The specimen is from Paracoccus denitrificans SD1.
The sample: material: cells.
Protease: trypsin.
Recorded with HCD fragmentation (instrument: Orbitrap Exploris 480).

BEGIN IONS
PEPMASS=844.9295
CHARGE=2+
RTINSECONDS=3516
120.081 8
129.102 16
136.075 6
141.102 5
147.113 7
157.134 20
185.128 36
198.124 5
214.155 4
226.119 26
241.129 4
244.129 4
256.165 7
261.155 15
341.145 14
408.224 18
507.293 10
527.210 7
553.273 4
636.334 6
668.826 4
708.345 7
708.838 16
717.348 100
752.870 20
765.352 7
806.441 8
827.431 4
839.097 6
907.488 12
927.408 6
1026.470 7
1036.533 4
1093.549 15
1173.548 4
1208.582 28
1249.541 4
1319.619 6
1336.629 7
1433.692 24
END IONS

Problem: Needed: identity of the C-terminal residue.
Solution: It is lysine (K).

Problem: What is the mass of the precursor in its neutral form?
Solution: Taking the proton mass 1.00728 off the m/z and then multiplying by 2 gives 1687.844 Da.

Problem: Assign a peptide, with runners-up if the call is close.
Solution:
1. ALAPQDGETGLEVFNK - 0.99

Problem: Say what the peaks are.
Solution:
147.113  y1 +K
261.155  y2 +N
408.224  y3 +F
507.293  y4 +V
636.334  y5 +E
806.441  y7 +GL
907.488  y8 +T
1036.533  y9 +E
1093.549  y10 +G
1208.582  y11 +D
1336.629  y12 +Q
668.826  y12++
1433.692  y13 +P
717.348  y13++
752.870  y14++ +A
185.128  b2 +AL
256.165  b3 +A
129.102  y1-H2O
244.129  y2-NH3
1319.619  y12-NH3
708.345  y13-H2O++
708.838  y13-NH3++
157.134  a2
198.124  int. PQ-CO
226.119  int. PQ
341.145  int. PQD
527.210  int. PQDGE
120.081  Imm-F

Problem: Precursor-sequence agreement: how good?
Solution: That is an error of +1.6 ppm, since the calculated m/z is 844.9281.

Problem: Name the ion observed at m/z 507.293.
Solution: The ion at m/z 507.293 is y4, corresponding to the last 4 residues (VFNK), charge 1+.

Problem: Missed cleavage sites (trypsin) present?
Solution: It has none.